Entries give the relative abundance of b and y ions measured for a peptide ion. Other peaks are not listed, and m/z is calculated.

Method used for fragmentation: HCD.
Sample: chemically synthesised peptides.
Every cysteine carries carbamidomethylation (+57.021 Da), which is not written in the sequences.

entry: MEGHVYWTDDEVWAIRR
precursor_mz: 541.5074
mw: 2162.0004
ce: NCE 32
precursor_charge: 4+
ions:
  175.119: 20  # y(1)+
  258.174: 1  # y(4)++
  261.090: 5  # b(2)+
  277.623: 2  # b(5)++
  331.220: 1  # y(2)+
  351.214: 5  # y(5)++
  359.155: 2  # b(6)++
  400.748: 16  # y(6)++
  452.195: 4  # b(7)++
  455.171: 16  # b(4)+
  465.269: 36  # y(7)++
  515.341: 2  # y(4)+
  522.783: 51  # y(8)++
  554.239: 18  # b(5)+
  560.232: 1  # b(9)++
  580.296: 66  # y(9)++
  615.973: 12  # y(14)+++
  630.820: 100  # y(10)++
  634.980: 10  # y(15)+++
  677.994: 20  # y(16)+++
  701.421: 5  # y(5)+
  717.302: 17  # b(6)+
  723.860: 65  # y(11)++
  800.489: 2  # y(6)+
  805.392: 62  # y(12)++
  854.926: 25  # y(13)++
  903.382: 3  # b(7)+
  1044.558: 3  # y(8)+

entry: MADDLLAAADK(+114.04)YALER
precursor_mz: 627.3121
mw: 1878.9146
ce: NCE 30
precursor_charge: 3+
ions:
  175.119: 31  # y(1)+
  203.085: 76  # b(2)+
  304.162: 34  # y(2)+
  318.112: 26  # b(3)+
  417.246: 47  # y(3)+
  433.139: 30  # b(4)+
  447.246: 23  # y(6)++
  488.283: 78  # y(4)+
  504.759: 22  # y(7)++
  540.278: 31  # y(8)++
  546.223: 19  # b(5)+
  575.796: 40  # y(9)++
  611.315: 63  # y(10)++
  651.346: 100  # y(5)+
  659.307: 12  # b(6)+
  667.857: 43  # y(11)++
  724.399: 15  # y(12)++
  730.344: 11  # b(7)+
  781.912: 11  # y(13)++
  801.381: 8  # b(8)+
  839.426: 27  # y(14)++
  872.418: 2  # b(9)+
  874.944: 33  # y(15)++
  893.484: 31  # y(6)+
  987.445: 1  # b(10)+
  1008.511: 59  # y(7)+
  1079.548: 71  # y(8)+
  1150.585: 78  # y(9)+
  1221.622: 72  # y(10)+
  1334.706: 16  # y(11)+

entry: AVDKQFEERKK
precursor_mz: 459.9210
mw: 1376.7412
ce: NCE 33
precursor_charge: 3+
ions:
  147.113: 81  # y(1)+
  171.113: 36  # b(2)+
  275.208: 23  # y(2)+
  482.764: 15  # y(7)++
  546.812: 38  # y(8)++
  560.352: 23  # y(4)+
  604.325: 100  # y(9)++
  653.859: 30  # y(10)++
  689.394: 26  # y(5)+
  836.462: 74  # y(6)+
  964.521: 49  # y(7)+